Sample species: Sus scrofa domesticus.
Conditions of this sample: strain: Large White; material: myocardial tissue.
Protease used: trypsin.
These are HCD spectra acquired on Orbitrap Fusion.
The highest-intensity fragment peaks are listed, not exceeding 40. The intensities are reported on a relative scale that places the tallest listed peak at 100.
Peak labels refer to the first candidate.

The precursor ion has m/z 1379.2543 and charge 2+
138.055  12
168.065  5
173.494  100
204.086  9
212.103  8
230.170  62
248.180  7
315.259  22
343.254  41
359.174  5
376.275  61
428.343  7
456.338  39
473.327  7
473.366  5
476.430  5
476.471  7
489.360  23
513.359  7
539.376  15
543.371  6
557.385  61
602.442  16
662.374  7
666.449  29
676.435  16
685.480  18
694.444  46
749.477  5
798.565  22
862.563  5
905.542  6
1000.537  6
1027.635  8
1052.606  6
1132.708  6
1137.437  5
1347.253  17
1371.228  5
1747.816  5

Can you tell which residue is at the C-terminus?
Lysine, symbol K.

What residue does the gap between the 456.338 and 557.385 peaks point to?
The step is 101.047; threonine (T) has residue mass 101.048 and matches it.

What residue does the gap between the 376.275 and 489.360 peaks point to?
Subtraction gives 113.085, which matches the residue mass of leucine or isoleucine (L/I) (113.084).

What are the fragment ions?
212.103: int(PN); 230.170: whole tag; 315.259: a1; 343.254: b1; 359.174: int(PNF); 376.275: y1; 428.343: a2; 456.338: b2; 489.360: y2; 539.376: b3-H2O; 557.385: b3; 602.442: y3; 666.449: a4; 676.435: b4-H2O; 685.480: y4-CH4SO; 694.444: b4; 749.477: y4; 798.565: y5-CH4SO; 862.563: y5; 905.542: b6; 1027.635: y7-CH4SO; 1052.606: b7; 1347.253: precursor-CH4SO(2+)

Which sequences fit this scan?
[TMT6plex]-IITHPNFNGNTLDNDIM[Oxidation]LIK[TMT6plex] (confidence 99%)

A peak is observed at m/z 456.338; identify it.
You are looking at b2 at m/z 456.338, which corresponds to the first 2 residues (II), charge 1+.

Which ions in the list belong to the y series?
y1, y2, y3, y4 and y5.